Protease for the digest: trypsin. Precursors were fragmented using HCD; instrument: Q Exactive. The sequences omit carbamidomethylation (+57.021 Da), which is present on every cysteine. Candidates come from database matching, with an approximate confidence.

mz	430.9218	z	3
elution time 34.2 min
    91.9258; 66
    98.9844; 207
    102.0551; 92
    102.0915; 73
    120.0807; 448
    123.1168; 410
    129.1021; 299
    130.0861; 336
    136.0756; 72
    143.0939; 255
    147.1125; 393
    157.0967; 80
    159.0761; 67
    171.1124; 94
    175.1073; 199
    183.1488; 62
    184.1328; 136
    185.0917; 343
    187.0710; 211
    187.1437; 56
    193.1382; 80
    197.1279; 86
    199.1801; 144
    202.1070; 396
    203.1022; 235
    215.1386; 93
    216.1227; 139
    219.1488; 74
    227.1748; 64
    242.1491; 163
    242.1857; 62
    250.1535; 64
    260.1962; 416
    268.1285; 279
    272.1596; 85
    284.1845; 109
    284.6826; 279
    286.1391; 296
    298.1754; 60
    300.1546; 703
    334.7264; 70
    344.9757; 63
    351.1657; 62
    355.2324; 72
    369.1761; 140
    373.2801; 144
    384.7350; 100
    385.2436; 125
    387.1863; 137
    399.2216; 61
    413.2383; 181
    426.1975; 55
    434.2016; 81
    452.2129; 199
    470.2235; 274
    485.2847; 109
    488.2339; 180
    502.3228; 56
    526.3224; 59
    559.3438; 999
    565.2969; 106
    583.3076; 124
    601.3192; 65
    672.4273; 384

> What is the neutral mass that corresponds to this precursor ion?
1289.744 Da, which is the difference m/z − 1.00728 multiplied by 3.

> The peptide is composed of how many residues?
A total of 12 residues.

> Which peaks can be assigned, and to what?
147.1125  y1
260.1962  y2
373.2801  y3
187.1437  y3++
502.3228  y4
559.3438  y5
672.4273  y6
203.1022  b2
129.1021  y1-H2O
130.0861  y1-NH3
242.1857  y2-H2O
185.0917  b2-H2O
286.1391  b3-H2O
387.1863  b4-H2O
488.2339  b5-H2O
601.3192  b6-H2O
175.1073  a2
300.1546  internal IGE
385.2436  internal TLIG
413.2383  internal LIGE
102.0551  immonium E

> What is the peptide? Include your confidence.
TTTTTLIGEILK
Match confidence: secure, 99%

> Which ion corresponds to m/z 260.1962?
Assignment for m/z 260.1962: y2, i.e. the last 2 residues (LK), charge 1+.

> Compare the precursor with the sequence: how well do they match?
Calculated m/z 430.9220 implies an error of -0.5 ppm.

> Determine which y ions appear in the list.
y1, y2, y3, y4, y5 and y6.